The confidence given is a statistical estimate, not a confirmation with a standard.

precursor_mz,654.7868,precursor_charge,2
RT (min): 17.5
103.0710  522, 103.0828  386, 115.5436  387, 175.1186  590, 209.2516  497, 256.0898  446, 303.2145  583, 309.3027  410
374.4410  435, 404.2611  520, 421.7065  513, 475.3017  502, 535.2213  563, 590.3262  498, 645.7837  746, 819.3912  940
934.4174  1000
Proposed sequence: EGSTDNDDATKR
Confidence: 99%
Elemental formula: C49H81N17O25 | Calculated mass: 1307.5590 Da | Bonds covered: 7 of 11 | Taxon: Homo sapiens | Precursor neutral mass: 1307.559 Da | Order taken from the database: E1-T4, N6-D7
Identified fragments: y1 at 175.1186, y2 at 303.2145, y3 at 404.2611, y4 at 475.3017, y5 at 590.3262, y7 at 819.3912, y8 at 934.4174, b3-H2O at 256.0898, prec-H2O++ at 645.7837

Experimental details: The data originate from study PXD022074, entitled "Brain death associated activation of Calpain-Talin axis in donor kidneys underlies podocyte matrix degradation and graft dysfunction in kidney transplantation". In terms of species, the sample is from Homo sapiens. Sample details: run type: fraction series; material: kidney cortex biopsy, pooled; fraction: gel slice 05. Protein digestion was performed with trypsin. The data come from Q Exactive HF.